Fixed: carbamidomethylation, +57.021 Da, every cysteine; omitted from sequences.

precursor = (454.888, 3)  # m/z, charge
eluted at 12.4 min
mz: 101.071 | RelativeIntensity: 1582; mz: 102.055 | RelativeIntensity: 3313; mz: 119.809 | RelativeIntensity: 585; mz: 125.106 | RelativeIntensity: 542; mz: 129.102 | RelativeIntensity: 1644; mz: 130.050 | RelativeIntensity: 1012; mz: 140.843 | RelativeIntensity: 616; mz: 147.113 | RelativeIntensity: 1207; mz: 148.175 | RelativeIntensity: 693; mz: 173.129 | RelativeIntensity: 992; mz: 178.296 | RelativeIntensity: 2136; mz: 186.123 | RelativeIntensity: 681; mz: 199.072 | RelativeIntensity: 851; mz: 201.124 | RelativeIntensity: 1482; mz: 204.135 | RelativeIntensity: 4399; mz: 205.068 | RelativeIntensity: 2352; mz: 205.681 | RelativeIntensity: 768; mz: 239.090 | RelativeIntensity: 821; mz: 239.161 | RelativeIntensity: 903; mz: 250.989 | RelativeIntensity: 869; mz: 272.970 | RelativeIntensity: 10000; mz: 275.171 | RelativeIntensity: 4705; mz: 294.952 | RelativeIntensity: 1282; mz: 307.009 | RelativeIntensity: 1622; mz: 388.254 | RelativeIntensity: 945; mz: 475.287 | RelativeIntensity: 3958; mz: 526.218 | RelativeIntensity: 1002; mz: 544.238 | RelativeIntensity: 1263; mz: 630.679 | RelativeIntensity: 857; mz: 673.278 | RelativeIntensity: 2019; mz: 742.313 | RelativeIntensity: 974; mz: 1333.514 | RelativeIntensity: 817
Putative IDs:
1. EREEESQSLAGK (99%)
PTMs: none
Explained intensity: 50%
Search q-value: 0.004
Observed mass: 1361.642 Da
Order not fixed by the main ion series: E1-E4, S6-Q7
Fragment ions:
m/z 101.071: imm(Q)
m/z 102.055: a1
m/z 129.102: y1-H2O
m/z 147.113: y1
m/z 173.129: int(SL-CO)
m/z 186.123: y2-H2O
m/z 201.124: int(SL)
m/z 204.135: y2
m/z 275.171: y3
m/z 388.254: y4
m/z 475.287: y5
m/z 544.238: b4
m/z 673.278: b5

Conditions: Sample organism: Xenopus laevis. Experimental condition: material: egg extract replicating chromatin; fraction: band 04. Proteolysis: trypsin. For these measurements the instrument was Orbitrap Fusion Lumos.